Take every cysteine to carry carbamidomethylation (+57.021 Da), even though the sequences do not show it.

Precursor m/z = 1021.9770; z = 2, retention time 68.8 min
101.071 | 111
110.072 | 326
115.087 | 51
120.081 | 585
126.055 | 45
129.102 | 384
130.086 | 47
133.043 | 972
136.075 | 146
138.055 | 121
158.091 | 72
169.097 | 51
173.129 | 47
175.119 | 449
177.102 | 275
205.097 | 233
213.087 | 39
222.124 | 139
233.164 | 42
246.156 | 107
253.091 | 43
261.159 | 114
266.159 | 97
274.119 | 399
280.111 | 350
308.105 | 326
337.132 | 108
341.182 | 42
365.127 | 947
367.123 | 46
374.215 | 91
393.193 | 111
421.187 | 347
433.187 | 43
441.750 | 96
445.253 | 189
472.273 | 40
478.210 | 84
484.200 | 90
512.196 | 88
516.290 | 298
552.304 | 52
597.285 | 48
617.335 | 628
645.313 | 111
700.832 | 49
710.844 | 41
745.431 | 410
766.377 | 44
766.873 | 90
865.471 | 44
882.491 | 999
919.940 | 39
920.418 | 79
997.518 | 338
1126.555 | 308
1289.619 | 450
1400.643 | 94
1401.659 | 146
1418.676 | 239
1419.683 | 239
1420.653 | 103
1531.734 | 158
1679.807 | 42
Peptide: GFCFLEYEDHKTAAQAR (prob. 0.99)
Monoisotopic mass: 2041.9316 Da | Mass error: +3.8 ppm | Matched intensity: 82% | Bond coverage: 15 of 16 | From protein: Heterogeneous nuclear ribonucleoprotein Q (SYNCRIP, O60506) | Measured neutral mass: 2041.939 Da
Peak assignments: 175.12 -> y1; 246.16 -> y2; 374.22 -> y3; 445.25 -> y4; 516.29 -> y5; 617.34 -> y6; 745.43 -> y7; 882.49 -> y8; 441.75 -> y8++; 997.52 -> y9; 1126.56 -> y10; 1289.62 -> y11; 645.31 -> y11++; 1418.68 -> y12; 1531.73 -> y13; 766.38 -> y13++; 919.94 -> y15++; 205.10 -> b2; 365.13 -> b3; 512.20 -> b4; 158.09 -> y1-NH3; 865.47 -> y8-NH3; 1400.64 -> y12-H2O; 700.83 -> y12-H2O++; 177.10 -> a2; 337.13 -> a3; 484.20 -> a4; 233.16 -> int FL-CO; 253.09 -> int DH; 261.16 -> int FL; 266.16 -> int HK; 280.11 -> int FC-CO; 308.11 -> int FC; 421.19 -> int CFL; 101.07 -> Q immonium; 110.07 -> H immonium; 120.08 -> F immonium; 133.04 -> C(cam) immonium; 136.08 -> Y immonium; 1419.68 -> y12 M+1

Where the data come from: The biological source of the sample is Homo sapiens. Recorded for this sample: material: peripheral blood mononuclear cells; treatment: inflammatory stimulation; extract: nuclear proteins; method: Q Exactive LC-MS/MS. Proteolysis was carried out with trypsin. MS2 fragmentation method: HCD.